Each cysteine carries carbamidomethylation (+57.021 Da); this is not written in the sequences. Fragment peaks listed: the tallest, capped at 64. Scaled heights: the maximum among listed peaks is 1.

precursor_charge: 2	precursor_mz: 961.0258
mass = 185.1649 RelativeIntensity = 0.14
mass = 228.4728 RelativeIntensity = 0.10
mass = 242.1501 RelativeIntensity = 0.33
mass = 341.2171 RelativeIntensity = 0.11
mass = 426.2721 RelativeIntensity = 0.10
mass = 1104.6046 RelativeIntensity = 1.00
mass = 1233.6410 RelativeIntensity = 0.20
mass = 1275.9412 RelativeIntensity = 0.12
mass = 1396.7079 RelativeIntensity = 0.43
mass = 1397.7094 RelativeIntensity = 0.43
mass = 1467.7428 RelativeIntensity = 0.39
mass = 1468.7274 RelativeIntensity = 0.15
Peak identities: 1104.60 [y_10]; 1396.71 [y_12]; 1397.71 [y_12 iso1]; 1467.74 [y_13]; 242.15 [LAG internal]; 1233.64 [y_11]; 185.16 [a_2]; 341.22 [b_4]
Ranking:
#1 VLAGLAYEPDLFLVSSAR (prob. 0.90)
Mods: none; Chemical formula: C89H141N21O26; Calculated mass: 1920.0357 Da; Mass error: +0.7 ppm; Explained intensity: 87%; Backbone bonds with an ion: 5 of 17; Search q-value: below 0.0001; Source protein: Phosphohistidine phosphatase SixA (sixA, A0A0H3C5R5); Location: 40-57; Species: Caulobacter vibrioides; Precursor neutral mass: 1920.037 Da

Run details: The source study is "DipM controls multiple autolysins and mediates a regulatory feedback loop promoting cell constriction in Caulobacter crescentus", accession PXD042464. The sample under study is from Caulobacter vibrioides. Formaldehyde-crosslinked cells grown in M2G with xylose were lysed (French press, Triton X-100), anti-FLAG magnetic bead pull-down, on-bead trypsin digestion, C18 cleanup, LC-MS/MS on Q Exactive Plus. The sample: strain: NA1000 derivative; material: cells; extract: anti-FLAG co-immunoprecipitation after formaldehyde crosslinking. Proteolysis was carried out with trypsin. MS instrument: Q Exactive Plus | fragmentation: HCD.